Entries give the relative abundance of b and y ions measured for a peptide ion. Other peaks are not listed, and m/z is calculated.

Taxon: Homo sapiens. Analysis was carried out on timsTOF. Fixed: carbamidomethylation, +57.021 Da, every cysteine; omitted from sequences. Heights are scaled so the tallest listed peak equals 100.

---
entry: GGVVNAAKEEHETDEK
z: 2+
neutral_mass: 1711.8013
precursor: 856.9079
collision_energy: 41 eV
mz: [276.155, 492.230, 498.267, 621.273, 758.332, 826.442, 887.374, 955.484, 1016.417, 1144.512, 1215.549, 1286.586, 1437.661]
intensity: [100, 68, 89, 58, 41, 54, 79, 22, 46, 25, 35, 24, 24]
ann: ["y2", "y4", "b6", "y5", "y6", "b9", "y7", "b10", "y8", "y9", "y10", "y11", "b14"]

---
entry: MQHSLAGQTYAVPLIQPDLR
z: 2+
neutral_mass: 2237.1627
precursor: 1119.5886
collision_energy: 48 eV
mz: [397.165, 484.197, 500.283, 597.281, 628.341, 668.318, 725.340, 853.398, 951.562, 954.446, 1050.631, 1117.510, 1121.668, 1188.547, 1284.731, 1287.615, 1385.779, 1570.859, 1641.896]
intensity: [95, 100, 100, 91, 84, 88, 67, 100, 97, 97, 52, 92, 41, 72, 35, 44, 77, 72, 87]
ann: ["b3", "b4", "y4", "b5", "y5", "b6", "b7", "b8", "y8", "b9", "y9", "b10", "y10", "b11", "y11", "b12", "y12", "y14", "y15"]

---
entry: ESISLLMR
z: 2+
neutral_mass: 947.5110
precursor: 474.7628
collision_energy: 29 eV
mz: [217.082, 306.159, 419.243, 530.282, 532.328, 619.360, 643.366, 732.444, 819.476]
intensity: [9, 20, 24, 7, 36, 100, 9, 23, 9]
ann: ["b2", "y2", "y3", "b5", "y4", "y5", "b6", "y6", "y7"]

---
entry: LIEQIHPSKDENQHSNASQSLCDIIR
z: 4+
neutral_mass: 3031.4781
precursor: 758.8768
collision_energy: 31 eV
mz: [338.676, 395.218, 484.277, 516.314, 523.803, 546.279, 597.361, 645.838, 676.345, 734.420, 789.429, 876.461, 878.934, 936.437, 1079.020, 1091.551, 1150.040, 1316.606]
intensity: [37, 64, 49, 63, 61, 84, 32, 89, 100, 56, 32, 65, 43, 69, 64, 26, 58, 41]
ann: ["y5^2+", "y6^2+", "b4", "y4", "b9^2+", "y9^2+", "b5", "b11^2+", "y5", "b6", "y6", "y7", "b15^2+", "y16^2+", "b19^2+", "y9", "y20^2+", "b23^2+"]

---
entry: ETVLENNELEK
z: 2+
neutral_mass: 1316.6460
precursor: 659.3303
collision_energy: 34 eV
mz: [330.166, 389.239, 518.282, 572.293, 632.325, 746.368, 800.378, 875.411, 988.495, 1087.563]
intensity: [72, 40, 100, 82, 94, 50, 30, 53, 83, 32]
ann: ["b3", "y3", "y4", "b5", "y5", "y6", "b7", "y7", "y8", "y9"]

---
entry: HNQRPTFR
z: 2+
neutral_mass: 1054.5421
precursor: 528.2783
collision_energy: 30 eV
mz: [252.109, 423.235, 520.288, 536.269, 633.322, 804.448, 881.438, 918.490]
intensity: [60, 62, 82, 74, 49, 24, 100, 51]
ann: ["b2", "y3", "y4", "b4", "b5", "y6", "b7", "y7"]

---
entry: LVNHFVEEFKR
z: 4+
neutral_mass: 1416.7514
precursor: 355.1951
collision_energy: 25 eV
mz: [225.645, 303.214, 450.282, 546.285, 579.325, 708.367, 807.436, 954.504]
intensity: [79, 30, 84, 100, 55, 44, 33, 40]
ann: ["y3^2+", "y2", "y3", "y8^2+", "y4", "y5", "y6", "y7"]

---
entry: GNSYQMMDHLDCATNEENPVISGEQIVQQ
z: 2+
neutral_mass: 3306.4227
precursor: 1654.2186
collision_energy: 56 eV
mz: [487.287, 801.410, 888.442, 1001.526, 1292.503]
intensity: [100, 56, 45, 67, 28]
ann: ["y4", "y7", "y8", "y9", "b11"]

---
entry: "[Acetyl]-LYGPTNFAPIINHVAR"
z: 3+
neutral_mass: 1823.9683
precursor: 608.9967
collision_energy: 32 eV
mz: [298.667, 345.224, 376.187, 460.277, 495.796, 569.330, 596.326, 688.330, 709.410, 753.912, 822.494, 835.398, 919.547, 990.584, 1137.653]
intensity: [60, 30, 41, 100, 64, 86, 37, 16, 56, 23, 21, 100, 65, 79, 22]
ann: ["y5^2+", "y3", "b3", "y8^2+", "y9^2+", "y10^2+", "y5", "b6", "y6", "y14^2+", "y7", "b7", "y8", "y9", "y10"]

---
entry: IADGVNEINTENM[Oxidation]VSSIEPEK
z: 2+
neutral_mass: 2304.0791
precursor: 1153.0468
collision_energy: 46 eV
mz: [373.208, 502.251, 615.335, 702.367, 789.399, 1027.505, 1278.588]
intensity: [45, 100, 66, 40, 43, 25, 36]
ann: ["y3", "y4", "y5", "y6", "y7", "b10", "y11"]

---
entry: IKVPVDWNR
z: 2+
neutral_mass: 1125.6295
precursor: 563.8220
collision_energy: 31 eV
mz: [242.186, 289.162, 341.255, 438.307, 475.241, 537.376, 590.268, 652.403, 689.337, 786.389, 838.482, 885.458, 952.525, 1013.553]
intensity: [6, 1, 15, 1, 6, 1, 3, 1, 2, 100, 1, 15, 1, 1]
ann: ["b2", "y2", "b3", "b4", "y3", "b5", "y4", "b6", "y5", "y6", "b7", "y7", "b8", "y8"]

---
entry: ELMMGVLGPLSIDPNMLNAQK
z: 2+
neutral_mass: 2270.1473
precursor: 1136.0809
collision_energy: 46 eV
mz: [346.208, 374.174, 562.236, 573.336, 661.305, 704.376, 774.389, 831.410, 915.472, 928.463, 1030.499, 1041.547, 1128.579, 1143.583, 1230.615, 1356.690, 1440.752, 1497.773, 1610.857]
intensity: [95, 100, 44, 91, 28, 72, 86, 70, 59, 38, 54, 49, 53, 56, 83, 30, 38, 68, 41]
ann: ["y3", "b3", "b5", "y5", "b6", "y6", "b7", "b8", "y8", "b9", "y9", "b10", "b11", "y10", "y11", "b13", "y13", "y14", "y15"]